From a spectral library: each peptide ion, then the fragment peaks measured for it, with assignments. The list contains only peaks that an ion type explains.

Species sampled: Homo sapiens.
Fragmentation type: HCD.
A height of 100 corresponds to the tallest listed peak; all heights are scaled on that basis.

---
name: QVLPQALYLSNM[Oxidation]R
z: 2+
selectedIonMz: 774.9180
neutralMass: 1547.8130
peaks:
- [200.1408, 55, "a2"]
- [210.1249, 24, "b2-H2O"]
- [211.1087, 10, "b2-NH3"]
- [226.1205, 36, "int(PQ)"]
- [228.1360, 77, "b2"]
- [297.1580, 26, "int(PQA)"]
- [323.2096, 27, "b3-H2O"]
- [341.2207, 46, "b3"]
- [410.2406, 19, "int(LPQA)"]
- [523.2305, 19, "y4"]
- [572.3160, 10, "y5-CH4SO"]
- [604.8126, 62, "y10²⁺"]
- [620.3437, 10, "b6-NH3"]
- [636.3170, 21, "y5"]
- [661.3490, 10, "y11²⁺"]
- [661.8501, 11, "y11²⁺ iso1"]
- [735.3863, 20, "y6-CH4SO"]
- [765.9179, 24, "parent-H2O²⁺"]
- [799.3782, 31, "y6"]
- [848.4706, 14, "y7-CH4SO"]
- [912.4684, 20, "y7"]
- [983.5055, 27, "y8"]
- [1111.5559, 10, "y9"]
- [1144.6205, 86, "y10-CH4SO"]
- [1208.6198, 100, "y10"]
- [1321.6976, 14, "y11"]
P(correct): 0.99

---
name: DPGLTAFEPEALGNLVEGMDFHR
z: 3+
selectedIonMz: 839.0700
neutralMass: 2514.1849
peaks:
- [175.1189, 27, "y1"]
- [185.0926, 11, "a2"]
- [185.1296, 16, "int(AL)"]
- [201.0865, 12, "int(EA)"]
- [201.1236, 46, "int(VE-CO)"]
- [213.0870, 43, "b2"]
- [215.1401, 11, "int(LT)"]
- [227.1023, 45, "int(EP)"]
- [229.1181, 13, "int(VE)"]
- [252.0982, 17, "b3-H2O"]
- [270.1093, 64, "b3"]
- [277.1166, 13, "int(FE)"]
- [298.1386, 17, "int(PEA)"]
- [383.1905, 17, "b4"]
- [459.2448, 19, "y3"]
- [484.2412, 16, "b5"]
- [574.2712, 23, "y4"]
- [705.3234, 14, "y5"]
- [762.3355, 58, "y6"]
- [831.3883, 49, "b8"]
- [891.3751, 100, "y7"]
- [990.4514, 75, "y8"]
- [1067.0266, 17, "y19²⁺"]
- [1103.5343, 24, "y9"]
- [1274.5974, 65, "y11"]
P(correct): 0.99

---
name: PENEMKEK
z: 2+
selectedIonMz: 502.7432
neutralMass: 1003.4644
peaks:
- [129.1034, 49, "y1-H2O"]
- [130.0875, 16, "y1-NH3"]
- [147.1140, 26, "y1"]
- [199.1094, 75, "a2"]
- [227.1045, 60, "b2"]
- [244.0947, 15, "int(EN)"]
- [258.1469, 21, "y2-H2O"]
- [260.1449, 10, "int(MK)"]
- [276.1576, 18, "y2"]
- [341.1483, 18, "b3"]
- [373.1379, 8, "int(ENE)"]
- [375.1359, 14, "int(NEM)"]
- [404.2535, 18, "y3"]
- [445.2113, 9, "y7-H2O²⁺"]
- [470.1922, 23, "b4"]
- [493.7386, 24, "parent-H2O²⁺"]
- [494.2355, 25, "parent-NH3²⁺"]
- [535.2961, 27, "y4"]
- [601.2330, 12, "b5"]
- [664.3388, 11, "y5"]
- [778.3817, 100, "y6"]
- [840.3606, 12, "b7-H2O"]
- [858.3721, 11, "b7"]
- [889.4153, 18, "y7-H2O"]
- [907.4255, 73, "y7"]
P(correct): 0.99

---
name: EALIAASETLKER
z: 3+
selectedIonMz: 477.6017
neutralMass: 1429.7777
peaks:
- [102.0555, 13, "a1"]
- [115.0870, 8, "int(AA-CO)"]
- [143.0816, 9, "int(AA)"]
- [157.1337, 8, "int(AL-CO)"]
- [173.0923, 17, "a2"]
- [175.1193, 9, "y1"]
- [183.0766, 8, "b2-H2O"]
- [185.1288, 11, "int(AL)"]
- [199.1807, 48, "int(LI-CO)"]
- [201.0871, 20, "b2"]
- [227.1756, 19, "int(LI)"]
- [431.7357, 26, "y7²⁺"]
- [467.2543, 39, "y8²⁺"]
- [493.7679, 8, "y9-H2O²⁺"]
- [502.7729, 100, "y9²⁺"]
- [545.3440, 7, "y4"]
- [559.3153, 29, "y10²⁺"]
- [646.3887, 14, "y5"]
- [862.4625, 20, "y7"]
- [933.5009, 12, "y8"]
- [1004.5381, 12, "y9"]
P(correct): 0.99